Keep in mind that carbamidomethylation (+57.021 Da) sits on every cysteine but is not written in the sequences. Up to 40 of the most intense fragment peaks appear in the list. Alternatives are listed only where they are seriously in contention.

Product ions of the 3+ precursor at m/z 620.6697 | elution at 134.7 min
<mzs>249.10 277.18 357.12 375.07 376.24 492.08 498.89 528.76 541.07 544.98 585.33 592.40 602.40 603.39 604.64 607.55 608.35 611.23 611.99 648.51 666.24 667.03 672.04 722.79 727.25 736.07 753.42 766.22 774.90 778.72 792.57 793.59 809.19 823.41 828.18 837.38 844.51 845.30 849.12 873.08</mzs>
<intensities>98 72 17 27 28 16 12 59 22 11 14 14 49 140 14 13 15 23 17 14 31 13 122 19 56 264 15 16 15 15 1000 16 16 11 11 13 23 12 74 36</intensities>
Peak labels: 249.10 [a_2] | 277.18 [b_2] | 528.76 [y_13^3] | 541.07 [y_9^2] | 672.04 [y_11^2] | 736.07 [y_12^2] | 792.57 [y_13^2]
Suggested sequence: YLIQDFFGEVYKPLK (confidence 0.99)
PTMs: none
Calculated monoisotopic mass: 1858.9869 Da
Matched intensity: 67%
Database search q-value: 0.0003
Source protein: Peptide transporter CstA (cstA, P94532)
Organism: Bacillus subtilis
Observed mass: 1858.987 Da

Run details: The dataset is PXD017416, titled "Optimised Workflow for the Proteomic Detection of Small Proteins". This sample is of Bacillus subtilis subsp. subtilis str. 168 origin. Recorded for this sample: strain: 168 trp+; material: cells; extract: trypsin digest; method: LTQ Orbitrap Elite, CID. Cleaved with trypsin. MS/MS fragmentation: CID. Low-resolution MS/MS; allow 0.5 m/z on fragment masses.